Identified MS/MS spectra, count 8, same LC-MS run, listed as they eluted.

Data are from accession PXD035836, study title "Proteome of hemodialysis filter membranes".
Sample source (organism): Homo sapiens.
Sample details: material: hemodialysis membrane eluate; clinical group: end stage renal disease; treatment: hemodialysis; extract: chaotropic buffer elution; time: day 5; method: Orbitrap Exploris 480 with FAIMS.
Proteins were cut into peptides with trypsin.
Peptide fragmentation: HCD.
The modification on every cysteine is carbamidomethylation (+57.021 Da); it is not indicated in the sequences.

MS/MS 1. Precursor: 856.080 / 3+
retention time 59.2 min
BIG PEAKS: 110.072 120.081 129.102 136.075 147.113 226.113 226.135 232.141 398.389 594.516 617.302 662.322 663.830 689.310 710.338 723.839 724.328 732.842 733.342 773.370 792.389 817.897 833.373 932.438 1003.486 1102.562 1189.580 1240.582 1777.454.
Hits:
#1 LRGEQMASYFGHSVAVTDVNGDGR: good
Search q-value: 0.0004
From protein: Integrin alpha-IIb (ITGA2B, P08514)
Location: 311-334
Fragment assignments: 110.072 -> imm H | 120.081 -> imm F | 136.075 -> imm Y | 232.141 -> y2 | 617.302 -> y6 | 663.830 -> y13++ | 689.310 -> b12++ | 723.839 -> b13-H2O++ | 724.328 -> b13-NH3++ | 732.842 -> b13++ | 733.342 -> b13++ 13C | 773.370 -> b14-H2O++ | 817.897 -> b15++ | 833.373 -> y8 | 932.438 -> y9 | 1003.486 -> y10 | 1102.562 -> y11 | 1189.580 -> y12 | 1240.582 -> b11

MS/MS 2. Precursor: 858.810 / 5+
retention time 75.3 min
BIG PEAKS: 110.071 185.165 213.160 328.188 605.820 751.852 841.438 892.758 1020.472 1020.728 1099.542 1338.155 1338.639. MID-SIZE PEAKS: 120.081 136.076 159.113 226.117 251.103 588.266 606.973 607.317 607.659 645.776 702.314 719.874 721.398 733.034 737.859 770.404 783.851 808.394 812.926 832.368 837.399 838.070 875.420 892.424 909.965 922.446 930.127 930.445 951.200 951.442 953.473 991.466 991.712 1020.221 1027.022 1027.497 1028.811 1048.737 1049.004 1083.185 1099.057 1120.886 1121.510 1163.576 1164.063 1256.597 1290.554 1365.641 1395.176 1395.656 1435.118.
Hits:
#1 VLDYDTSHIYTGHIYGEEGSFSHGSVIDGRFEGFIQTR: good
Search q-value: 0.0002
From protein: Disintegrin and metalloproteinase domain-containing protein 10 (ADAM10, O14672)
Location: 94-131
Fragment assignments: 110.071 -> imm H | 120.081 -> imm F | 136.076 -> imm Y | 185.165 -> a2 | 213.160 -> b2 | 328.188 -> b3 | 588.266 -> b5-H2O | 605.820 -> y10++ | 606.973 -> y16+++ | 719.874 -> y12++ | 721.398 -> y6 | 733.034 -> y20+++ | 751.852 -> b13++ | 808.394 -> b14++ | 812.926 -> y14++ | 838.070 -> y23+++ | 841.438 -> y15++ | 892.424 -> y24+++ | 892.758 -> y24+++ 13C | 909.965 -> y16++ | 930.127 -> y25+++ | 951.442 -> b26+++ | 953.473 -> y17++ | 1027.022 -> y18++ | 1099.057 -> y20++ | 1163.576 -> y21++ | 1256.597 -> y23++ | 1365.641 -> b12

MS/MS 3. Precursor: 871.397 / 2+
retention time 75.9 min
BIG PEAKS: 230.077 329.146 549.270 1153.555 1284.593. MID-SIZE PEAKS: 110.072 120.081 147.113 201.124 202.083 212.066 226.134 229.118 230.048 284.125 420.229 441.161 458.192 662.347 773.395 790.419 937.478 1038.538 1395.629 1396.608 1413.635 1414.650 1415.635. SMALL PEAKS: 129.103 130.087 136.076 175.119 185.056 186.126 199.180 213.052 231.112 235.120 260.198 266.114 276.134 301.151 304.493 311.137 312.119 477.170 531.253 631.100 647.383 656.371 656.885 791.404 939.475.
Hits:
#1 DNVEMDTFQIECLK: firm
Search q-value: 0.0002
From protein: Mannan-binding lectin serine protease 1 (MASP1, P48740)
Location: 338-351
Fragment assignments: 120.081 -> imm F | 129.103 -> y1-H2O | 130.087 -> y1-NH3 | 147.113 -> y1 | 201.124 -> int VE-CO | 202.083 -> a2 | 212.066 -> b2-H2O | 213.052 -> b2-NH3 | 229.118 -> int VE | 230.077 -> b2 | 260.198 -> y2 | 276.134 -> int FQ | 301.151 -> a3 | 311.137 -> b3-H2O | 312.119 -> b3-NH3 | 329.146 -> b3 | 420.229 -> y3 | 441.161 -> b4-NH3 | 458.192 -> b4 | 531.253 -> y4-H2O | 549.270 -> y4 | 662.347 -> y5 | 773.395 -> y6-NH3 | 790.419 -> y6 | 937.478 -> y7 | 1038.538 -> y8 | 1153.555 -> y9 | 1284.593 -> y10 | 1395.629 -> y11-H2O | 1396.608 -> y11-NH3 | 1413.635 -> y11 | 1414.650 -> y11 13C

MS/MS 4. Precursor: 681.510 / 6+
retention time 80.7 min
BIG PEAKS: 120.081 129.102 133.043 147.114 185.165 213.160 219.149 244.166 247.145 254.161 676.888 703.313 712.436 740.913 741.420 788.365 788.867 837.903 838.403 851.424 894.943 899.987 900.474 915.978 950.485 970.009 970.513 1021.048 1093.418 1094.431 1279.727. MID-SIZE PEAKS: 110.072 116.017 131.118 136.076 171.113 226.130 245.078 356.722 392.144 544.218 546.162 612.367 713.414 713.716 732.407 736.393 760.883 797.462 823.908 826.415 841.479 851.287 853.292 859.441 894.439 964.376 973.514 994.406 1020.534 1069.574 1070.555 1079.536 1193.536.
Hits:
#1 KAPDAGGCLHADPDLGVLCPTGCQLQEALLQQERPIR: good
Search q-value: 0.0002
From protein: Fibrinogen beta chain (FGB, P02675)
Location: 88-124
Fragment assignments: 110.072 -> imm H | 133.043 -> imm C(cam) | 612.367 -> y10++ | 676.888 -> y11++ | 703.313 -> b14++ | 732.407 -> y12-NH3++ | 740.913 -> y12++ | 741.420 -> y12++ 13C | 788.365 -> b16++ | 788.867 -> b16++ 13C | 797.462 -> y13++ | 837.903 -> b17++ | 838.403 -> b17++ 13C | 894.439 -> b18++ | 894.943 -> b18++ 13C | 970.009 -> y16++ | 970.513 -> y16++ 13C | 1020.534 -> y17++ | 1193.536 -> b12

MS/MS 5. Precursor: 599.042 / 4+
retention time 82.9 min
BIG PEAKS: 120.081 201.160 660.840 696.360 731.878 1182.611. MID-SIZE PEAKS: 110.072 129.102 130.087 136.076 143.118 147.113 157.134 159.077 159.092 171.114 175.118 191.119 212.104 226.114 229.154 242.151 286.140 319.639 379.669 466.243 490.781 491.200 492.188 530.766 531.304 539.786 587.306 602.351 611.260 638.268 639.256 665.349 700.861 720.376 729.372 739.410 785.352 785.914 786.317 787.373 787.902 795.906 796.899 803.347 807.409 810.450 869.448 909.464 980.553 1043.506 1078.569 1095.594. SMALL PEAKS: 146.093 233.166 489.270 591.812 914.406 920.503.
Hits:
#1 QQDHFFQAAFLEERDAWVR: firm
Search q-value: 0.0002
From protein: Pleckstrin (PLEK, P08567)
Location: 76-94
Fragment assignments: 110.072 -> imm H | 120.081 -> imm F | 159.092 -> imm W | 175.118 -> y1 | 319.639 -> b5-H2O++ | 466.243 -> y7++ | 491.200 -> b4-H2O | 492.188 -> b4-NH3 | 530.766 -> y8++ | 531.304 -> y4 | 587.306 -> y9++ | 638.268 -> b5-H2O | 639.256 -> b5-NH3 | 660.840 -> y10++ | 696.360 -> y11++ | 731.878 -> y12++ | 786.317 -> b6-NH3 | 795.906 -> y13++ | 803.347 -> b6 | 869.448 -> y14++ | 1043.506 -> y8-NH3

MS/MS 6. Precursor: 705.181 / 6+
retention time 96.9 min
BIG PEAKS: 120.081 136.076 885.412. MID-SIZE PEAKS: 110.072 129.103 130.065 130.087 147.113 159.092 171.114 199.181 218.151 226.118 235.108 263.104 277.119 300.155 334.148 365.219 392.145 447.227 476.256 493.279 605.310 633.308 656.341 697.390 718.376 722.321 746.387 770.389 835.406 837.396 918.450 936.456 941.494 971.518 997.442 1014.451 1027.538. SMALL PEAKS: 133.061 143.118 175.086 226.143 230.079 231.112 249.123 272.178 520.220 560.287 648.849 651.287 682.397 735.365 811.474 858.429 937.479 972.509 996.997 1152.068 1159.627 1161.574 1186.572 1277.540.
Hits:
#1 LGEFWLGNDNIHALTAQGTSELRVDLVDFEDNYQFAK: good
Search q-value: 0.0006
From protein: Ficolin-2 (FCN2, Q15485)
Location: 170-206
Fragment assignments: 110.072 -> imm H | 120.081 -> imm F | 129.103 -> y1-H2O | 130.087 -> y1-NH3 | 136.076 -> imm Y | 143.118 -> a2 | 147.113 -> y1 | 159.092 -> imm W | 171.114 -> b2 | 218.151 -> y2 | 230.079 -> int ND | 235.108 -> int DF-CO | 249.123 -> int EF-CO | 263.104 -> int DF | 277.119 -> int EF | 300.155 -> b3 | 365.219 -> y3 | 392.145 -> int DFE | 447.227 -> b4 | 476.256 -> y4-NH3 | 493.279 -> y4 | 520.220 -> int GEFW | 605.310 -> a5 | 633.308 -> b5 | 656.341 -> y5 | 746.387 -> b6 | 770.389 -> y6 | 885.412 -> y7 | 997.442 -> y8-NH3 | 1014.451 -> y8

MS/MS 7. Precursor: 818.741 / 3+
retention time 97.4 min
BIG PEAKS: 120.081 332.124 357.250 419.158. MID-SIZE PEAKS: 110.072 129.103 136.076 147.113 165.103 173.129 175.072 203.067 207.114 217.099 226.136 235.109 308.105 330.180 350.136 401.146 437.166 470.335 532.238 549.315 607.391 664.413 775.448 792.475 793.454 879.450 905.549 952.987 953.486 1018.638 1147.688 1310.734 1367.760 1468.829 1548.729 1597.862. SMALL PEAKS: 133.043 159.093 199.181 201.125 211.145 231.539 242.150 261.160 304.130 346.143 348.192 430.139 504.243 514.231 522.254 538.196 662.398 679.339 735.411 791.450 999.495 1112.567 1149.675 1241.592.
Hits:
#1 DSFSIFCETGYELLQGHLPLK: firm
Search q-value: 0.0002
From protein: Mannan-binding lectin serine protease 2 (MASP2, O00187)
Location: 322-342
Fragment assignments: 110.072 -> imm H | 120.081 -> imm F | 129.103 -> y1-H2O | 133.043 -> imm C(cam) | 136.076 -> imm Y | 147.113 -> y1 | 173.129 -> int SI-CO | 175.072 -> a2 | 201.125 -> int SI | 203.067 -> b2 | 207.114 -> int SF-CO | 211.145 -> int LP | 217.099 -> int SF-H2O | 235.109 -> int SF | 242.150 -> int LQ | 261.160 -> int IF | 308.105 -> int FC | 330.180 -> int FSI-H2O | 332.124 -> b3-H2O | 348.192 -> int FSI | 350.136 -> b3 | 357.250 -> y3 | 419.158 -> b4-H2O | 437.166 -> b4 | 470.335 -> y4 | 532.238 -> b5-H2O | 538.196 -> int FCET | 607.391 -> y5 | 664.413 -> y6 | 775.448 -> y7-NH3 | 792.475 -> y7 | 879.450 -> y15++ | 905.549 -> y8 | 952.987 -> y16++ | 953.486 -> y16++ 13C | 1018.638 -> y9 | 1147.688 -> y10 | 1310.734 -> y11 | 1367.760 -> y12 | 1468.829 -> y13 | 1597.862 -> y14

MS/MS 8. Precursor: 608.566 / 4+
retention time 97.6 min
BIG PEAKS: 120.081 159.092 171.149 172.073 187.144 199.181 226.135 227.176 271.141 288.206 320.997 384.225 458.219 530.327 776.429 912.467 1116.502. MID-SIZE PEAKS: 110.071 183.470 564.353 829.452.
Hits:
#1 TIDQMLNSELQWPVPDIYLR: good
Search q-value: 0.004
From protein: Apolipoprotein B-100 (APOB, P04114)
Location: 2675-2694
Fragment assignments: 159.092 -> imm W | 187.144 -> a2 | 226.135 -> y3++ | 288.206 -> y2 | 458.219 -> b4 | 564.353 -> y4 | 776.429 -> y6